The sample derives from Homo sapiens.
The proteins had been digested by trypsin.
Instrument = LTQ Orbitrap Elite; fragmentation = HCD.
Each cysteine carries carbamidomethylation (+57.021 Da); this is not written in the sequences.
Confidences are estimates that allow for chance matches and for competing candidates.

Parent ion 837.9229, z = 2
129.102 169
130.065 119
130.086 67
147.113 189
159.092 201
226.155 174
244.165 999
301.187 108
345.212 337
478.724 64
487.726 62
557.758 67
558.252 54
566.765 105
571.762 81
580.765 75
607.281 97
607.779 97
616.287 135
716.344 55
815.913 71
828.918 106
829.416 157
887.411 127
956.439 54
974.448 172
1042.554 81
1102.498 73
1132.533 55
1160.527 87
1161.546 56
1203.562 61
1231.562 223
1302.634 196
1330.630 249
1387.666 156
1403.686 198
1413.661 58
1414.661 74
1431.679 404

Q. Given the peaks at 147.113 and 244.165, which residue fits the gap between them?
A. That is a gap of 97.052, so it matches proline (P) (residue mass 97.053).

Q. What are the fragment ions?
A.
y2+: 244.165
b13+: 1431.679
y3+: 345.212
b12+: 1330.630
b11+: 1231.562
immonium W: 159.092
a13+: 1403.686
a12+: 1302.634
y1+: 147.113
y2-H2O+: 226.155
b9+: 974.448
y1-H2O+: 129.102
p-NH3++: 829.416
b11++: 616.287
b8+: 887.411
p-H2O++: 828.918
b11-H2O++ M+1: 607.779
b11-H2O++: 607.281
b10+: 1160.527
b10-H2O++: 571.762
b10++: 580.765
b13-NH3+: 1414.661
y1-NH3+: 130.086
b9-H2O++: 478.724
b9++: 487.726
a11+: 1203.562
b13-H2O+: 1413.661
b13++: 716.344
a10+: 1132.533
b9-H2O+: 956.439

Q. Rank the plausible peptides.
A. CANGRQTVSWAVTPK
Probability: 99%

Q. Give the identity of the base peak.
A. The identity of the m/z 244.165 peak is y2+: the last 2 residues (PK), charge 1+.